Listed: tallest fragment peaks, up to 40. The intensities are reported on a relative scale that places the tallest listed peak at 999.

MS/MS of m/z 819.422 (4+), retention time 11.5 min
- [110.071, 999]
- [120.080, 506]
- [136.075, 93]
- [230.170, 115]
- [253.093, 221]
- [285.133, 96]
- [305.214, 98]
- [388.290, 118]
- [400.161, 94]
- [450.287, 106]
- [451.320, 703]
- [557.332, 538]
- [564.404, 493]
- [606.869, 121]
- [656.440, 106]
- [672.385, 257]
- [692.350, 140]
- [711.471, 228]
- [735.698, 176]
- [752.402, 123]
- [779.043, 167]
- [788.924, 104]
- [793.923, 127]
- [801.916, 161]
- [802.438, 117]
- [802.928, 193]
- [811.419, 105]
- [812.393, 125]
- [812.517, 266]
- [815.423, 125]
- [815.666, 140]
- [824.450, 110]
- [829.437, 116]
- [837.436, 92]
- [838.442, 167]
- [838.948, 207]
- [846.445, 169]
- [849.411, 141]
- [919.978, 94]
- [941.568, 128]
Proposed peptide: [+304.2071]-LVRPEVDVM[+15.9949]C[+57.0215]TAFHDNEETFLK[+304.2071]
Certainty: 0.85
Other candidates: [+304.2071]-LVRPEVDVMC[+57.0215]TAFH[+15.9949]DNEETFLK[+304.2071] (prob. 0.10)
The doubt is over which residue is modified.
Chemical formula: C132[13C]14H230N32[15N]4O44S2
Intensity explained: 66%
Bond coverage: 11 of 21
Measured neutral mass: 3273.659 Da
What each peak is for the first candidate:
Imm-H 110.071
Imm-F 120.080
HD internal 253.093
FH internal 285.133
tag ion 305.214
FHD internal 400.161
b5 2+ 450.287
y1 451.320
b7 2+ 557.332
y2 564.404
b8 2+ 606.869
b3-NH3 656.440
y3 711.471
b16 3+ 735.698
b11-H2O 2+ 801.916
y4 812.517
b12-H2O 2+ 837.436
b12 2+ 846.445
b13 2+ 919.978
y5 941.568

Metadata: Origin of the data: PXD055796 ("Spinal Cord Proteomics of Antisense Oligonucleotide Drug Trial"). Organism(s): Homo sapiens. Sample details: run type: fraction series; material: spinal cord tissue; extract: high-pH reversed-phase peptide fraction; fraction: 86. The protease here was trypsin. Acquired on Orbitrap Astral with HCD.